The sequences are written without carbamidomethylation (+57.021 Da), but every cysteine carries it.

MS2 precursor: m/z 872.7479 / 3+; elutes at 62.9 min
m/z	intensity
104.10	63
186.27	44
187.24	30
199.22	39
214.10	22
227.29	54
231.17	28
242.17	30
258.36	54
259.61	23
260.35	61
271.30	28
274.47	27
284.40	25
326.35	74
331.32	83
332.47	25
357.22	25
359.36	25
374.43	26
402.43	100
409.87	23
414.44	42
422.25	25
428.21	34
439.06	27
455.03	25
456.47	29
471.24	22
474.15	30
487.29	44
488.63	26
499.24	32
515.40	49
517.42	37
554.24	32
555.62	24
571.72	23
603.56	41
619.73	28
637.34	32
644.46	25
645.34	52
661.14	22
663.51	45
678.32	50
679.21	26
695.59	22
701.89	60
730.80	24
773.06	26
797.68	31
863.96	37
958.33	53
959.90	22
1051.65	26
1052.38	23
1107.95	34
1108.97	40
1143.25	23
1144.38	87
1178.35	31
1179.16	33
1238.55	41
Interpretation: AGMAAIADPHSQLDPN(deam)SMYQELQK - 70% / AGMAAIADPHSQLDPNSMYQ(deam)ELQK - 5%
Positional isomers that this scan does not fully resolve.
Observed mass: 2615.222 Da
Matched peaks under the best match:
104.10	63	imm(M)
186.27	44	unknown
187.24	30	unknown
199.22	39	unknown
214.10	22	unknown
227.29	54	unknown
231.17	28	unknown
242.17	30	b3-H2O
258.36	54	unknown
259.61	23	y4++
260.35	61	b3
271.30	28	unknown
274.47	27	unknown
284.40	25	unknown
326.35	74	unknown
331.32	83	b4
332.47	25	unknown
357.22	25	unknown
359.36	25	unknown
374.43	26	unknown
402.43	100	b5
409.87	23	unknown
414.44	42	unknown
422.25	25	unknown
428.21	34	unknown
439.06	27	unknown
455.03	25	unknown
456.47	29	unknown
471.24	22	unknown
474.15	30	unknown
487.29	44	unknown
488.63	26	unknown
499.24	32	unknown
515.40	49	b6
517.42	37	y4
554.24	32	unknown
555.62	24	unknown
571.72	23	y9++
603.56	41	unknown
619.73	28	unknown
637.34	32	unknown
644.46	25	unknown
645.34	52	y5
661.14	22	unknown
663.51	45	unknown
678.32	50	unknown
679.21	26	unknown
695.59	22	unknown
701.89	60	unknown
730.80	24	unknown
773.06	26	unknown
797.68	31	unknown
863.96	37	unknown
958.33	53	y16++
959.90	22	unknown
1051.65	26	y18++
1052.38	23	unknown
1107.95	34	y19++
1108.97	40	unknown
1143.25	23	unknown
1144.38	87	unknown
1178.35	31	unknown
1179.16	33	y21++
1238.55	41	y10

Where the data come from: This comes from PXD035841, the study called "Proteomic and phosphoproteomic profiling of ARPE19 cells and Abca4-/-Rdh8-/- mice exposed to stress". The study covers Homo sapiens and Mus musculus. Conditions of this sample: genotype: Abca4-/-Rdh8-/- double knockout; material: retina. Enzyme: trypsin. Acquired on Orbitrap Fusion Lumos with HCD. Fragment m/z values are accurate only to about 0.5.